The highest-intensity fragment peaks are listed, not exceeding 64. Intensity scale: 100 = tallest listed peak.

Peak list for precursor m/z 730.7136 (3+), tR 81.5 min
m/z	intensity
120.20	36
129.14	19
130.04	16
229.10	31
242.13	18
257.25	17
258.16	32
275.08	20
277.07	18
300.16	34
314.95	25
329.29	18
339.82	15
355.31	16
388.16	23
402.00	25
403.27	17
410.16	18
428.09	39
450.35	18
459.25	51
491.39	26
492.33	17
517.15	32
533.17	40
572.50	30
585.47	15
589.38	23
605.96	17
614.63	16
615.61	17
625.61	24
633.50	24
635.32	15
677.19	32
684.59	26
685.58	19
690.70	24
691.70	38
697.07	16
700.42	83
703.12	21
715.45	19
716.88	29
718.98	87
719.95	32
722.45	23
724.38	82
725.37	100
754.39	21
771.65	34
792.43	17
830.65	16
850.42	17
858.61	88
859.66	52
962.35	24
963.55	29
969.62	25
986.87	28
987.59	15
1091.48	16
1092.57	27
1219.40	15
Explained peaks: {"y2+ +QK": 275.08, "y3+ +L": 388.16, "y4+ +A": 459.25, "y5+ +I": 572.50, "y6+ +Q": 700.42, "y7+ +A": 771.65, "y8+ +S": 858.61, "y13++": 724.38, "b2+ +LD": 229.10, "b3+ +A": 300.16, "b9+": 962.35, "b10+ +E": 1091.48, "y1-H2O+": 129.14, "y2-H2O+": 257.25, "y9-NH3+": 969.62, "a4+": 403.27, "immonium F": 120.20, "y8+ 13C": 859.66}
Candidate: LDAMQANAFEIQSAQIALQK (very high)
Mods: none; Calculated monoisotopic mass: 2189.1151 Da; Matched intensity: 37%; Species: Methylorubrum extorquens; Precursor neutral mass: 2189.119 Da; Order not shown by the fragments: L1-D2, M4-N7, A8-F9, I11-Q12, Q19-K20

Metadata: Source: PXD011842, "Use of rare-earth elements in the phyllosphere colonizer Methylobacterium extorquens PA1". organism=Methylorubrum extorquens PA1. Recorded for this sample: strain: PA1; material: bacterial cells; setting: in planta (Arabidopsis thaliana phyllosphere). Protease: trypsin. Spectra were acquired by HCD fragmentation; the instrument was Orbitrap Fusion. Fragment m/z values are accurate only to about 0.5.